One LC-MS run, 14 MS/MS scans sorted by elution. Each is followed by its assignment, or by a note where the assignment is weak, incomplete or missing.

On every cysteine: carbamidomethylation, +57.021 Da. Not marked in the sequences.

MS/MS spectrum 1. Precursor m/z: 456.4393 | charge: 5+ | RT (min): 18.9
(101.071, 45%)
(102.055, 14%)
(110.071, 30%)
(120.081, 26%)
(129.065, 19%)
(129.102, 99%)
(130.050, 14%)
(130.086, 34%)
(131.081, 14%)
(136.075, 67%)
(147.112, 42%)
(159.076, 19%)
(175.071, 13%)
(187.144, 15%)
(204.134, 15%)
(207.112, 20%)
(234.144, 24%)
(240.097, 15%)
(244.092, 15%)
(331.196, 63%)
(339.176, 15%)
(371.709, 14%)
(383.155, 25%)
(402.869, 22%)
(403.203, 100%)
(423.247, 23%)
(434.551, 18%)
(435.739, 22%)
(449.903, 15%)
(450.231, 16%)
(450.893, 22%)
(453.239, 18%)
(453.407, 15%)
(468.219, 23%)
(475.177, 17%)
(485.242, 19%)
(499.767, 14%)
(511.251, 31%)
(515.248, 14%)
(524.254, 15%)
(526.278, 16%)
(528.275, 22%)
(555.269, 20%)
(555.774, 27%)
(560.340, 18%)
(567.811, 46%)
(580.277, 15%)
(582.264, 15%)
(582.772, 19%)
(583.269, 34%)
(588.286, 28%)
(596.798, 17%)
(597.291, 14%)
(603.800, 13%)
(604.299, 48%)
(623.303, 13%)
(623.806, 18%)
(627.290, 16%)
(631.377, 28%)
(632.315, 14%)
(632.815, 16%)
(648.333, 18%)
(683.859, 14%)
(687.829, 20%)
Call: QRAEYM(+15.99)RIQAQQQATKPSK
Confidence: 0.90
PTMs: oxidation on M6 | Mass error: -2.1 ppm | Protein match: SRC kinase signaling inhibitor 1 (SRCIN1, Q9C0H9) | Location: 1127-1145
Labelled peaks: a1 101.071, immonium E 102.055, y1-18 129.102, y1-17 130.086, immonium Y 136.075, y1 147.112, y2 234.144, y3 331.196, b3-17 339.176, y7-17^2 371.709, y8-17^2 435.739, b4-17 468.219, b4 485.242, y9-17^2 499.767, b8-17^2 524.254, y5 560.340, b9-17^2 588.286, b9^2 596.798, b10-18^2 623.303, b10-17^2 623.806, y6 631.377, b10^2 632.315, b10^2 M+1 632.815, b11-17^2 687.829

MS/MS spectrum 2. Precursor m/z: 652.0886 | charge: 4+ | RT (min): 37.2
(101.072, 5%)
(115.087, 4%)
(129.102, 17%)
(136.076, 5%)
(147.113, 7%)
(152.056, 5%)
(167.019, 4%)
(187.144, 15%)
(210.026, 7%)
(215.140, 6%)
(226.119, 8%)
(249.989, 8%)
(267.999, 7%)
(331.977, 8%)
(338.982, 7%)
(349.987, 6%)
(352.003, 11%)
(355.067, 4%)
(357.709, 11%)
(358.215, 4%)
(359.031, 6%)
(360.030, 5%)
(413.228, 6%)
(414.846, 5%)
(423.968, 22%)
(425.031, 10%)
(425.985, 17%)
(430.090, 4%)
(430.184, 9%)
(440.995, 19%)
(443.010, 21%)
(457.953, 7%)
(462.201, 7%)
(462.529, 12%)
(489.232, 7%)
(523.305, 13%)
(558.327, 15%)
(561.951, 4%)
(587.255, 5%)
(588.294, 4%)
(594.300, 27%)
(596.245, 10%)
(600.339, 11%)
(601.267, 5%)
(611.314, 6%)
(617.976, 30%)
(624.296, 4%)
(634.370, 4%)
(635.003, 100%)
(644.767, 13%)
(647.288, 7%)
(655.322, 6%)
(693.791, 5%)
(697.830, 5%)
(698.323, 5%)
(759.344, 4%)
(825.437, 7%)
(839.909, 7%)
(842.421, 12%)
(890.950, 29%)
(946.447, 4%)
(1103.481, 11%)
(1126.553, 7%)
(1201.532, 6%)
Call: TIKEQPQPPCTAKPDQVEPGKEK
Confidence: 0.90
PTMs: only the fixed ones | Mass error: +1.4 ppm | Protein match: Protein piccolo (PCLO, Q9Y6V0) | Location: 1316-1338
Labelled peaks: immonium Q 101.072, y1-18 129.102, y1 147.113, a2 187.144, b2 215.140, b7^2 413.228, y5 558.327, y15^3 561.951, y16^3 594.300, b5 600.339, internal PPCTAK 655.322, b7 825.437, y15^2 842.421, y16^2 890.950

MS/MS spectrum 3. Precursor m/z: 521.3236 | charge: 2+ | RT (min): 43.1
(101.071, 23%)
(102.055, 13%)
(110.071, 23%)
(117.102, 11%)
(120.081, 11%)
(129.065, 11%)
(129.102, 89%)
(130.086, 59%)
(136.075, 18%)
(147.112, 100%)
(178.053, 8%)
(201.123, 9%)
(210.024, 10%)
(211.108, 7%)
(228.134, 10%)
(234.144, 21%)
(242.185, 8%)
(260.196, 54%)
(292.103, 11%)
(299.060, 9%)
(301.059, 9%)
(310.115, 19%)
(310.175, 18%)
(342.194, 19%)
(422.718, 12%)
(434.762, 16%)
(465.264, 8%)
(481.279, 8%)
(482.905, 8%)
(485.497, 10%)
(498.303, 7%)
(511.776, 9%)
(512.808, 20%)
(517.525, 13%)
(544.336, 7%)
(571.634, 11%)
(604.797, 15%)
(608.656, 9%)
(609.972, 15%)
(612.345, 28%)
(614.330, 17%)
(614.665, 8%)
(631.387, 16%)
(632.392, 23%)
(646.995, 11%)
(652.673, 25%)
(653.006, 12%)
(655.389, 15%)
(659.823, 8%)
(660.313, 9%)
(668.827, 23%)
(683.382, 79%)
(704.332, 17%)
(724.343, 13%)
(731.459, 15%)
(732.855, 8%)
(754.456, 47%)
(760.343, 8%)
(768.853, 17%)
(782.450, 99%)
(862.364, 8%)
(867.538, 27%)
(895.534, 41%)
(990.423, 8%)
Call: RLVENAVLK
Confidence: 0.99
PTMs: none | Mass error: -1.5 ppm | Protein match: A-kinase anchor protein 7 isoforms alpha and beta (AKAP7, O43687) | Location: 58-66
Labelled peaks: immonium E 102.055, y1-18 129.102, y1-17 130.086, y1 147.112, y2-18 242.185, y2 260.196, b6^2 342.194, y8-17^2 434.762, b4-17 481.279, b4 498.303, precursor-17^2 512.808, b5 612.345, a6 655.389, b6 683.382, a7 754.456, b7 782.450, a8 867.538, b8 895.534

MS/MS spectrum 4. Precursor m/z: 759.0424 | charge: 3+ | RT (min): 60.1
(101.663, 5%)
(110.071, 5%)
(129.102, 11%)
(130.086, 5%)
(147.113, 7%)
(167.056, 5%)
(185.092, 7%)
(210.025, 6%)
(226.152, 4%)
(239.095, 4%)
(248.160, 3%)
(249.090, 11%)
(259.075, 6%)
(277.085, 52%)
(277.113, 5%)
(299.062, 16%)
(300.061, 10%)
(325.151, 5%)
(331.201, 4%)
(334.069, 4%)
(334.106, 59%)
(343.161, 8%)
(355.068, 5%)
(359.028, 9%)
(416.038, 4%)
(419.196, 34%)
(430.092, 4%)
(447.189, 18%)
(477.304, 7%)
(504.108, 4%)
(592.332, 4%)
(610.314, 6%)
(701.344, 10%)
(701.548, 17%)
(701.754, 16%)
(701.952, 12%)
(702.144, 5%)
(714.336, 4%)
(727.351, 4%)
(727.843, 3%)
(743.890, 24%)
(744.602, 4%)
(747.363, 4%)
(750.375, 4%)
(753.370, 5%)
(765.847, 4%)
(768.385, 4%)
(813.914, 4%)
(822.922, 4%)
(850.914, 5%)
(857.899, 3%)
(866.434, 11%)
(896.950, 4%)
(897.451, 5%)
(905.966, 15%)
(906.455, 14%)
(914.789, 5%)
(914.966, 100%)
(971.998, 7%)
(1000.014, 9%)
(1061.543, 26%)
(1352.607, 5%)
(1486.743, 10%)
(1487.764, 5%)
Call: M(+15.99)EGLPSGTPQSLPKEDDKTTK
Confidence: 0.99
PTMs: oxidation on M1 | Mass error: +0.2 ppm | Protein match: Protein piccolo (PCLO, Q9Y6V0) | Location: 1295-1315
Labelled peaks: y1-18 129.102, y1-17 130.086, y1 147.113, internal PS 185.092, internal PK 226.152, y2 248.160, a2 249.090, b2-18 259.075, b2 277.085, y3-18 331.201, b3 334.106, internal PSGT 343.161, a4 419.196, b4 447.189, y4 477.304, y5 592.332, y13^2 743.890, precursor-17^3 753.370, y15-18^2 813.914, y15^2 822.922, y16^2 866.434, y17-18^2 905.966, y17-17^2 906.455, y17^2 914.966, y19^2 1000.014, y9 1061.543

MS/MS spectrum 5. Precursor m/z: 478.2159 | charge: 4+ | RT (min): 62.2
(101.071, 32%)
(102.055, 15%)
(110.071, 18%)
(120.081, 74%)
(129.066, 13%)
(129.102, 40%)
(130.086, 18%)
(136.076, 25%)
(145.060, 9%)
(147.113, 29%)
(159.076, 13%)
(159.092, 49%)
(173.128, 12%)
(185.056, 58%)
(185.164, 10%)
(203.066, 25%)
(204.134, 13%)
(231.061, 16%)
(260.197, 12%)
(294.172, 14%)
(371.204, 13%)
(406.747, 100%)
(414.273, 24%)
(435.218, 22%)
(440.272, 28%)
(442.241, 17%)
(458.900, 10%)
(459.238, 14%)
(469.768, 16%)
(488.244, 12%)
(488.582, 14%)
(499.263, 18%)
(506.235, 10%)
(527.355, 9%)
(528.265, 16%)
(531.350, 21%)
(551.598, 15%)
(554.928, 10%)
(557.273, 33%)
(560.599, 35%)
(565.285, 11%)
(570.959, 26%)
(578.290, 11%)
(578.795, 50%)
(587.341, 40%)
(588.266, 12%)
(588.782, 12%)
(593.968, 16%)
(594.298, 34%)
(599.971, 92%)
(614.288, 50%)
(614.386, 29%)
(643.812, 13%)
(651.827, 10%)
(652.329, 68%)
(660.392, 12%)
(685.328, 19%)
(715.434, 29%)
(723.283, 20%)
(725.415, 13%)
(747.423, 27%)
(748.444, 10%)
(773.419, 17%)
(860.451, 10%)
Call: DDGCYRGEPSWFHRK
Confidence: 0.99
PTMs: only the fixed ones | Mass error: +1.0 ppm | Protein match: Transgelin-3 (TAGLN3, Q9UI15) | Location: 140-154
Labelled peaks: immonium E 102.055, immonium H 110.071, immonium F 120.081, y1-18 129.102, y1-17 130.086, immonium Y 136.076, y1 147.113, immonium W 159.092, a2 203.066, b2 231.061, y4^2 294.172, y3 440.272, y11^3 488.244, y11^3 M+1 488.582, internal YRGE 506.235, y13^3 560.599, y4 587.341, y5 773.419, y6 860.451
Probable second peptide in the scan: SGPTSLPLGK [z=2] - b2 145.060, y2 204.134, y4 414.273, y5 527.355, y6 614.386, y7 715.434

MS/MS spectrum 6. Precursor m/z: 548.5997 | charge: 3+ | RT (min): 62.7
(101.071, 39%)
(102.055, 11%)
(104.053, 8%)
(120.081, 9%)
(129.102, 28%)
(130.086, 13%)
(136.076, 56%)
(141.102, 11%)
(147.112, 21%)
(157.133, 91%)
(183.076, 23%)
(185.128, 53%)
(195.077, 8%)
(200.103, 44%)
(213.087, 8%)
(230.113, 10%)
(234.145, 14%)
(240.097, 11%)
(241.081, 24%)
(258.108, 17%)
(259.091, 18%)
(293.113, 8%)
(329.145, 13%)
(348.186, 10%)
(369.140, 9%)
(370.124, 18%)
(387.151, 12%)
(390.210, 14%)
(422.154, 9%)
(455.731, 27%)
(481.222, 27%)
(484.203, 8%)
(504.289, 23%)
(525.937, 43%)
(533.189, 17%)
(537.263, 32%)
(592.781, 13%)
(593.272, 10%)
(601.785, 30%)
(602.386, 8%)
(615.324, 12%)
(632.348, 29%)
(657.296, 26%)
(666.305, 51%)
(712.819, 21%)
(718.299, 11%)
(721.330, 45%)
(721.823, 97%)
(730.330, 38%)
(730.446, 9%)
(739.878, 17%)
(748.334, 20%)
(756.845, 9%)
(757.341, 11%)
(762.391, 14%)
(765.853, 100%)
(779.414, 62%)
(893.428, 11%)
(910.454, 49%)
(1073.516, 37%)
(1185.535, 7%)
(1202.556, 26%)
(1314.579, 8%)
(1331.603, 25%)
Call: IAQEEYMFQRNSK
Confidence: 0.99
PTMs: none | Mass error: -0.0 ppm | Protein match: Connector enhancer of kinase suppressor of ras 2 (CNKSR2, Q8WXI2) | Location: 477-489
Labelled peaks: immonium Q 101.071, immonium E 102.055, immonium M 104.053, immonium F 120.081, y1-18 129.102, y1-17 130.086, immonium Y 136.076, y1 147.112, a2 157.133, b2 185.128, internal AQ 200.103, internal QE-28 230.113, y2 234.145, internal QE-18 240.097, internal EE-18 241.081, internal QE 258.108, internal EE 259.091, internal EY 293.113, internal AQE 329.145, y3 348.186, internal QEE-18 369.140, internal QEE 387.151, y6^2 390.210, internal EEY 422.154, y7^2 455.731, y4 504.289, y8^2 537.263, y9-18^2 592.781, y9-17^2 593.272, y9^2 601.785, y5-17 615.324, y5 632.348, y10-18^2 657.296, y10^2 666.305, y11-18^2 721.330, y11-17^2 721.823, y11^2 730.330, y12-18^2 756.845, y12-17^2 757.341, y6-17 762.391, y12^2 765.853, y6 779.414, y7-17 893.428, y7 910.454, y8 1073.516, y9-17 1185.535, y9 1202.556, y10-17 1314.579, y10 1331.603

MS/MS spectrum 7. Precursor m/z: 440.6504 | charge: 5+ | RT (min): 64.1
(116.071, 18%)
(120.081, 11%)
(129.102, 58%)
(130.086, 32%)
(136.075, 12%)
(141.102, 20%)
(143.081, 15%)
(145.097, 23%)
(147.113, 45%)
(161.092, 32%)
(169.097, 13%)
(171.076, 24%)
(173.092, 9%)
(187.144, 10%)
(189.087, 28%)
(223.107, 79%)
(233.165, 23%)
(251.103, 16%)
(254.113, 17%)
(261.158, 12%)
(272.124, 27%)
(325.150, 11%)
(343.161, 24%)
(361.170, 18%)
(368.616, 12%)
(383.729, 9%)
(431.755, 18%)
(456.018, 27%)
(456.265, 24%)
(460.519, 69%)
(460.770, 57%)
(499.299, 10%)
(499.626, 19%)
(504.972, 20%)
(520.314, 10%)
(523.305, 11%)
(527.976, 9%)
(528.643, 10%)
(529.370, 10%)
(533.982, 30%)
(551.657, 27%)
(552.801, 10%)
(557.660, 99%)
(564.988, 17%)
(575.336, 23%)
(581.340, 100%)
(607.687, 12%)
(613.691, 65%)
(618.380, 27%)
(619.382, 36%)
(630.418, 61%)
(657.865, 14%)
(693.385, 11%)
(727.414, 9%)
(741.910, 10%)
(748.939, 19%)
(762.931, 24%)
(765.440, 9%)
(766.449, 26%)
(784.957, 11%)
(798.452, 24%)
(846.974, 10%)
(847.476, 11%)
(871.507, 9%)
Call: TSTAPAASPNVRRLEYKPIK
Confidence: 0.90
PTMs: none | Mass error: -0.7 ppm | Protein match: Pyruvate carboxylase, mitochondrial (PC, P11498) | Location: 19-38
Labelled peaks: y1-18 129.102, y1-17 130.086, immonium Y 136.075, y1 147.113, a2 161.092, b2-18 171.076, b2 189.087, b3-18 272.124, b4-18 343.161, b4 361.170, y12^3 504.972, y13^3 533.982, y14^3 557.660, y15^3 581.340, y16^3 613.691, y15^2 871.507

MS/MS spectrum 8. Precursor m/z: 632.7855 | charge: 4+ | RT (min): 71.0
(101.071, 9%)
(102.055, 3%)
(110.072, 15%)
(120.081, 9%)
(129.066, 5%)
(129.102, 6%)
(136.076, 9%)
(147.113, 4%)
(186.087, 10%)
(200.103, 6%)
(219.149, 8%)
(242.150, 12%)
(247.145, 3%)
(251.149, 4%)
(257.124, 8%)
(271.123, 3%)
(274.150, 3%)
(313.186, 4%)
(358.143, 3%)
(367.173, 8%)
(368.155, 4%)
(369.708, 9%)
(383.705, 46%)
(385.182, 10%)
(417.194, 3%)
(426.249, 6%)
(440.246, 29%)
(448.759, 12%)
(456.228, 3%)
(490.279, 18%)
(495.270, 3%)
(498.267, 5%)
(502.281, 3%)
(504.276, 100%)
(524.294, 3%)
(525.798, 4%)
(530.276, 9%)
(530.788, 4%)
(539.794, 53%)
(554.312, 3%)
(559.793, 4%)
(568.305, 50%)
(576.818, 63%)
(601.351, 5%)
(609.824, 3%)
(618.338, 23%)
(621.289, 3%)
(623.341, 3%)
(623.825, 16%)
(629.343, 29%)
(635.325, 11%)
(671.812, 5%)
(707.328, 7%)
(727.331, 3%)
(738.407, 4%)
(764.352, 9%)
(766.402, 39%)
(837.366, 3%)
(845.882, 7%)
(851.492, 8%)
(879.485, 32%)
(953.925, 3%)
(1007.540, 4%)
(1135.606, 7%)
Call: FVEVM(+15.99)SEYNATQSDYRERCK
Confidence: 0.90
PTMs: oxidation on M5 | Mass error: +0.8 ppm | Protein match: Syntaxin-1A (STX1A, Q16623) | Location: 127-146
Labelled peaks: immonium Q 101.071, immonium E 102.055, immonium F 120.081, y1-18 129.102, immonium Y 136.076, y1 147.113, a2 219.149, b2 247.145, y6^2 456.228, y9^2 621.289, y10^2 671.812, y11^2 707.328, y12^2 764.352, y13-17^2 837.366, y13^2 845.882, y15^2 953.925

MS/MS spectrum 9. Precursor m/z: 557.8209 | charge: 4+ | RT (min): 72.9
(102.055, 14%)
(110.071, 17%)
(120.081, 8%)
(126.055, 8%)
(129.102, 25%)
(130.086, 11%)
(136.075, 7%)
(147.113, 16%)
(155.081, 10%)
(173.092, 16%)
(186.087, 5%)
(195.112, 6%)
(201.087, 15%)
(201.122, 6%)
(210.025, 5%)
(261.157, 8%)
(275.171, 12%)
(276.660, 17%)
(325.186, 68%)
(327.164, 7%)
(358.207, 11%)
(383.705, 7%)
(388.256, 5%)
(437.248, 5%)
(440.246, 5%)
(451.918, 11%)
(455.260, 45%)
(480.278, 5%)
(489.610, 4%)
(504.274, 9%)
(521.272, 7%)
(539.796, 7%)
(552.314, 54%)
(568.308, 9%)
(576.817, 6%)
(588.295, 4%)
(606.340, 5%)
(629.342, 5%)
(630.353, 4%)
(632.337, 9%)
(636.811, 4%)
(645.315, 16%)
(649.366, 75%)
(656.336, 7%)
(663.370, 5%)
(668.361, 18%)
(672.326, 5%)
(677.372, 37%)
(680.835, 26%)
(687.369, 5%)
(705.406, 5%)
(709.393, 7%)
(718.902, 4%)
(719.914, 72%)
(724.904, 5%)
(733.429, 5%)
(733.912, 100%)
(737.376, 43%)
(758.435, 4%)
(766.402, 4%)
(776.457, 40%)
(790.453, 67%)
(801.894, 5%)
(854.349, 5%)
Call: GGASKPRTARGGGLSLLPPPPGGK
Confidence: 0.90
PTMs: none | Mass error: -0.2 ppm | Protein match: Adaptin ear-binding coat-associated protein 1 (NECAP1, Q8NC96) | Location: 171-194
Labelled peaks: y1-18 129.102, y1-17 130.086, y1 147.113, internal PG 155.081, internal TA 173.092, b3 186.087, internal PP 195.112, internal LS 201.122, y3 261.157, y6^2 276.660, y7^2 325.186, y4 358.207, b15^3 451.918, y5 455.260, b16^3 489.610, b12-18^2 539.796, y6 552.314, b13-18^2 568.308, y7-17 632.337, y7 649.366, b15-18^2 668.361, b15^2 677.372, y22^3 705.406, b16-18^2 724.904, b16^2 733.912, b17^2 790.453

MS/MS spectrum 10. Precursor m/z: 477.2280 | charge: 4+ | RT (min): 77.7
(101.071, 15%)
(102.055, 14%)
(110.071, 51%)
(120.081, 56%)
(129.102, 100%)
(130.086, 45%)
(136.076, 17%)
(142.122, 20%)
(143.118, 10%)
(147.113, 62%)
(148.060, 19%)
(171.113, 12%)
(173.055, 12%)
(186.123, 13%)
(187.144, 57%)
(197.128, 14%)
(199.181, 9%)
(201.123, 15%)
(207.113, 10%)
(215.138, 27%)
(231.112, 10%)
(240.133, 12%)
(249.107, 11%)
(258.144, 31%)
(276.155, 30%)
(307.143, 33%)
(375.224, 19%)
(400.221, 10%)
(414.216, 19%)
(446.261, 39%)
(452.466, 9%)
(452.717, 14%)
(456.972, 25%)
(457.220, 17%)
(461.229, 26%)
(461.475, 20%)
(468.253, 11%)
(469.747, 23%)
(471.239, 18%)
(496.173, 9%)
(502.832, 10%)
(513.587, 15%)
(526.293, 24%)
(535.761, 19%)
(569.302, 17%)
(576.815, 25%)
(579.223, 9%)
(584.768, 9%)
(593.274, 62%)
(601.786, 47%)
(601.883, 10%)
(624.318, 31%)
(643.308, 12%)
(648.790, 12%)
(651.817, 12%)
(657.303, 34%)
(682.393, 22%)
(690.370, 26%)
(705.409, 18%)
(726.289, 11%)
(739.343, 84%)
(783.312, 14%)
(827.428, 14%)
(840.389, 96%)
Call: SFRWLHNEDQM(+15.99)AVEK
Confidence: 0.99
PTMs: oxidation on M11 | Mass error: -0.5 ppm | Protein match: Transaldolase (TALDO1, P37837) | Location: 293-307
Labelled peaks: immonium Q 101.071, immonium E 102.055, immonium H 110.071, immonium F 120.081, y1-18 129.102, y1-17 130.086, y1 147.113, a2 207.113, y2-18 258.144, y2 276.155, y3 375.224, b6^2 414.216, y4 446.261, precursor-64^4 461.229, b7^2 471.239, b8^2 535.761, b9^2 593.274, b10-17^2 648.790, b10^2 657.303, b5 690.370, b6 827.428

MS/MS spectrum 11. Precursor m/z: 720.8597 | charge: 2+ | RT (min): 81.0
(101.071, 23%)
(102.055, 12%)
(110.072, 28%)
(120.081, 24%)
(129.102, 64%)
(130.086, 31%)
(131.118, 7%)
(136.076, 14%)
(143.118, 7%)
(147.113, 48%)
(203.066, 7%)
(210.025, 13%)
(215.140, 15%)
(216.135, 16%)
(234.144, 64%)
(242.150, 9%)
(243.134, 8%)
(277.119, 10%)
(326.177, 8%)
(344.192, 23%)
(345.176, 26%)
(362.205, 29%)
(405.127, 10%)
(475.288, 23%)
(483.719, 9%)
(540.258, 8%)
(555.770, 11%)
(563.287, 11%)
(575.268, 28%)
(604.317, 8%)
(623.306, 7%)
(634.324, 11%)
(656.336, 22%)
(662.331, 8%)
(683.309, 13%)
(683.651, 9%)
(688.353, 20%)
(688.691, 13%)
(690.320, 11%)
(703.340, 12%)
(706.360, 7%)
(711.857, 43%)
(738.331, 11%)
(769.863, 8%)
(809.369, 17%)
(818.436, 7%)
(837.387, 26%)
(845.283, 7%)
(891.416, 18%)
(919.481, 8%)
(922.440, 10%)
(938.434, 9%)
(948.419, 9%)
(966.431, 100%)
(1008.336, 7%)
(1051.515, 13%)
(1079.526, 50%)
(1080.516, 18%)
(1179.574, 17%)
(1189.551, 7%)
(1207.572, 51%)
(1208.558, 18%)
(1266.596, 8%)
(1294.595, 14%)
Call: EERQFFEIQSK
Confidence: 0.99
PTMs: none | Mass error: +0.2 ppm | Protein match: Optineurin (OPTN, Q96CV9) | Location: 81-91
Labelled peaks: immonium Q 101.071, a1 102.055, immonium F 120.081, y1-18 129.102, y1-17 130.086, y1 147.113, internal EI-28 215.140, y2-18 216.135, y2 234.144, internal IQ 242.150, internal EI 243.134, internal FE 277.119, y3-18 344.192, y3-17 345.176, y3 362.205, y4 475.288, b7^2 483.719, b8^2 540.258, y10^2 656.336, b5 690.320, precursor-18^2 711.857, b6 837.387, a7 938.434, b7-18 948.419, b7 966.431, a9 1179.574, b9 1207.572, b10 1294.595

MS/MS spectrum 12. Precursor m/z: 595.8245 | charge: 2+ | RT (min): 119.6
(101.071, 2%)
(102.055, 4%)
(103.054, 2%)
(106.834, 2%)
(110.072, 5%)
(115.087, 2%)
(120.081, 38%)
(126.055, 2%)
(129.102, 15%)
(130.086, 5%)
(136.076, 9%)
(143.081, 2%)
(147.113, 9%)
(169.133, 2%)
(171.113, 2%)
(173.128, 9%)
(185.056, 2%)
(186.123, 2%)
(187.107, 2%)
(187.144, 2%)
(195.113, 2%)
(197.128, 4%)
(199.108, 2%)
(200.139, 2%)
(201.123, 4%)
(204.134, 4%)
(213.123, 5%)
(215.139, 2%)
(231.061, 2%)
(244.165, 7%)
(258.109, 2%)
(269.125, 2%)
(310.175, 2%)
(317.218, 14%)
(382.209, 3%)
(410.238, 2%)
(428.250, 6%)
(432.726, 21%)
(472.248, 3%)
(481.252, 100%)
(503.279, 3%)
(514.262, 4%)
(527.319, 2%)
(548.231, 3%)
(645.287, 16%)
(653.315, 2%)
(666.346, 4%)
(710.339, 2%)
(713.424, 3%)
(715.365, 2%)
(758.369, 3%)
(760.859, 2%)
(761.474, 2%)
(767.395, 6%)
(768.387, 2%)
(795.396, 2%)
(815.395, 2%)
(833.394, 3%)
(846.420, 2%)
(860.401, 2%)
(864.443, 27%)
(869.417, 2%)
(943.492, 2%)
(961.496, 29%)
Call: KIEEEWKTK
Confidence: 0.55
Labelled peaks: immonium E 102.055, y1-18 129.102, y1-17 130.086, y1 147.113, b7^2 472.248, b8-17^2 514.262, b6 815.395, b7 943.492

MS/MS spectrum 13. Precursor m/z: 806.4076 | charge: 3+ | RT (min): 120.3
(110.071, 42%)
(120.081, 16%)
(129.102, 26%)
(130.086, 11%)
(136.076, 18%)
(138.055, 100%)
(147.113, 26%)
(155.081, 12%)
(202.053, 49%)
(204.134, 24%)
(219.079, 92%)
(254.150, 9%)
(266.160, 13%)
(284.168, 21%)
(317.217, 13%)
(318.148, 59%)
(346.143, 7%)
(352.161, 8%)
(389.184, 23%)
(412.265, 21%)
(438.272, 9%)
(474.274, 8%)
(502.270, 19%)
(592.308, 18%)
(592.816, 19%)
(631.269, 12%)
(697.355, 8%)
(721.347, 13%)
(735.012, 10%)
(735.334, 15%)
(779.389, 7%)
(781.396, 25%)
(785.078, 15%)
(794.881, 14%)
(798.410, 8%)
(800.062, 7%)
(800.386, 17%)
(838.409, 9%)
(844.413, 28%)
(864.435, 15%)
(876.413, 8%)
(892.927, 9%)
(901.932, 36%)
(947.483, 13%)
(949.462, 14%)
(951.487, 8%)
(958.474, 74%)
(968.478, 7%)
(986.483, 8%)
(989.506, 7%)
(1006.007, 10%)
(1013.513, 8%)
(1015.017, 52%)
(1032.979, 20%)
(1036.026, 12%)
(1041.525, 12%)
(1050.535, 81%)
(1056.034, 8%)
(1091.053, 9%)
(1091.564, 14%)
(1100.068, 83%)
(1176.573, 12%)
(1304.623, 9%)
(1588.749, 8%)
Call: AM(+15.99)VALIDVFHQYSGREGDKHK
Confidence: 0.99
PTMs: oxidation on M2 | Mass error: +2.2 ppm | Protein match: Protein S100-B (S100B, P04271) | Location: 7-27
Labelled peaks: immonium H 110.071, immonium F 120.081, y1-18 129.102, y1-17 130.086, immonium Y 136.076, y1 147.113, b2-64 155.081, b2 219.079, b3-64 254.150, y2-18 266.160, y2 284.168, b3 318.148, b4 389.184, y3 412.265, b5-64 438.272, a5 474.274, b5 502.270, y12^2 721.347, y13^2 794.881, y14^2 844.413, y15-18^2 892.927, y15^2 901.932, y16-18^2 949.462, y16^2 958.474, y17-18^2 1006.007, y9 1013.513, y17^2 1015.017, y18-18^2 1041.525, y18^2 1050.535, y19-18^2 1091.053, y19-17^2 1091.564, y19^2 1100.068, y10 1176.573, y11 1304.623, y13 1588.749

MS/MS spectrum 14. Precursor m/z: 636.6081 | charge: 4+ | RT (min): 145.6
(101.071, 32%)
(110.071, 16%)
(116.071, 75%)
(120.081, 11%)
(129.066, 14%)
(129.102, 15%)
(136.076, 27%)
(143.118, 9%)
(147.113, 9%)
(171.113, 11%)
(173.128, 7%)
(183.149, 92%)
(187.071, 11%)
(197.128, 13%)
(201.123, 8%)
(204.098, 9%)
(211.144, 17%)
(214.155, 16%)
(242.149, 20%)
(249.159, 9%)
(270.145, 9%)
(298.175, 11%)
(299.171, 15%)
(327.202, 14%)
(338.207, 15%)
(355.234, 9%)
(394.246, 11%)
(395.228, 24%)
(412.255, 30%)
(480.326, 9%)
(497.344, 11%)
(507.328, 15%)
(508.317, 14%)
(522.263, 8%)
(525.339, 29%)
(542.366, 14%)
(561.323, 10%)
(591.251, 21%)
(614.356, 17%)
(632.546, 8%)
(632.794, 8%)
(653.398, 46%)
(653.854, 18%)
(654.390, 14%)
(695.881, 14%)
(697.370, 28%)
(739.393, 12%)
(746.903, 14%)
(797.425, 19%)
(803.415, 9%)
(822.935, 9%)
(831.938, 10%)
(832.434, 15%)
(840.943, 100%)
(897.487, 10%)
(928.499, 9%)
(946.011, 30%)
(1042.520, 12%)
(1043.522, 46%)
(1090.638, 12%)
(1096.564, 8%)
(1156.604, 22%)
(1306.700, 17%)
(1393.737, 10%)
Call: QLLGLQPISTVSPLHRVLHYSQG
Confidence: 0.99
PTMs: none | Mass error: +0.5 ppm | Protein match: Protein mono-ADP-ribosyltransferase PARP4 (PARP4, Q9UKK3) | Location: 1702-1724
Labelled peaks: a1 101.071, immonium H 110.071, immonium Y 136.076, internal LG-28 143.118, internal LG 171.113, internal IS-28 173.128, internal PI-28 183.149, y2-17 187.071, internal IS 201.123, y2 204.098, internal PI 211.144, a2 214.155, b2 242.149, internal PIS 298.175, internal GLQ 299.171, b3-17 338.207, b3 355.234, b4-18 394.246, b4-17 395.228, b4 412.255, a5 497.344, b5-18 507.328, b5-17 508.317, b5 525.339, y5 591.251, b6 653.398, y11^2 653.854, y12^2 697.370, y13^2 746.903, y14^2 797.425, y15-18^2 831.938, y15-17^2 832.434, y15^2 840.943, y16^2 897.487, y17^2 946.011, y9 1096.564, y11 1306.700, y12 1393.737

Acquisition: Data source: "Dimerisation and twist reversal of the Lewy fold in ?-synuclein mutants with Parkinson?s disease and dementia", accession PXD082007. Taxon: Homo sapiens. Sample conditions: material: brain; extract: sarkosyl-insoluble fraction; clinical group: Parkinson's disease; method: label-free LC-MS/MS, Q Exactive Plus. Protease used: trypsin. Fragmented by HCD.